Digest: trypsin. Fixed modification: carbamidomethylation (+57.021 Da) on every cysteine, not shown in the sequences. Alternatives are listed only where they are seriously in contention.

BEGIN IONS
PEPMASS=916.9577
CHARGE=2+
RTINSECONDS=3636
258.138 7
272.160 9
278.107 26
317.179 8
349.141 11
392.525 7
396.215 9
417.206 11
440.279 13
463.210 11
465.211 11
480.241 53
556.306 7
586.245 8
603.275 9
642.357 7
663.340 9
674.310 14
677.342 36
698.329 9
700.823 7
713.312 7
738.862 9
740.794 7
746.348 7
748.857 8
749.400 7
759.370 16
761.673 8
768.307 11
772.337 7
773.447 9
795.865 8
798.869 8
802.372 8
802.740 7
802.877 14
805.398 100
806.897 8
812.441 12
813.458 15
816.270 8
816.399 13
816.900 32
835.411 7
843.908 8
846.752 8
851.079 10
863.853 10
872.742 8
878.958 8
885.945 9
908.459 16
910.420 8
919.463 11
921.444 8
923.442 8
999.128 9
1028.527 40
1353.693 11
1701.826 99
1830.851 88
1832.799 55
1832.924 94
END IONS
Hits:
* VINLDKESEPDIYNAI: 75%
* something else: 25%
Observed mass: 1831.901 Da
Explained peaks: y3 = 317.179 | b4 = 440.279 | y4-NH3 = 463.210 | y4 = 480.241 | int PDIYN = 603.275 | int PDIYNA = 674.310 | b12^2 = 677.342 | y14-NH3^2 = 802.372 | y14-NH3^2+i = 802.877 | y7 = 805.398 | b14-H2O^2 = 806.897 | b7 = 812.441 | prec-NH3^2 = 908.459 | b9 = 1028.527 | b12 = 1353.693 | b15 = 1701.826